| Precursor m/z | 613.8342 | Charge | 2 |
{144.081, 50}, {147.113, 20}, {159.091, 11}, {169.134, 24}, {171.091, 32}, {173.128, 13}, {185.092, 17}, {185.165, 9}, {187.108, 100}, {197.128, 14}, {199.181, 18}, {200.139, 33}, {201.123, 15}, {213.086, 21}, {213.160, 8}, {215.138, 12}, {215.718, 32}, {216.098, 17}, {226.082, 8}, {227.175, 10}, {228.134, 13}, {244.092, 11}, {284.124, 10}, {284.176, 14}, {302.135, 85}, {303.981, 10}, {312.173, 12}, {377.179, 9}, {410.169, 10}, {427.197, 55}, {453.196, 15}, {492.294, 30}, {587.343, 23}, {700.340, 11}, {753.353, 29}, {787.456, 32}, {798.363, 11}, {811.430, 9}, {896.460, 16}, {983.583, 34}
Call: NEPVSLPELTK
Probability correct: 90%
Mods: none
Elemental formula: C54H91N13O19
Explained intensity: 19%
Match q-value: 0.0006
From protein: Gem-associated protein 5 (GEMIN5, E1BJG3)
Precursor neutral mass: 1225.654 Da
Peak annotations: 147.11 [y1] | 216.10 [a2] | 226.08 [b2-H2O] | 244.09 [b2] | 492.29 [y9(2+)] | 587.34 [y5] | 787.46 [y7] | 983.58 [y9]

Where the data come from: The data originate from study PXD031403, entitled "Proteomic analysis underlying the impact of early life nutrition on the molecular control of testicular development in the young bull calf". The sample under study is from Bos taurus. The protease used was trypsin. Setup: Q Exactive, HCD.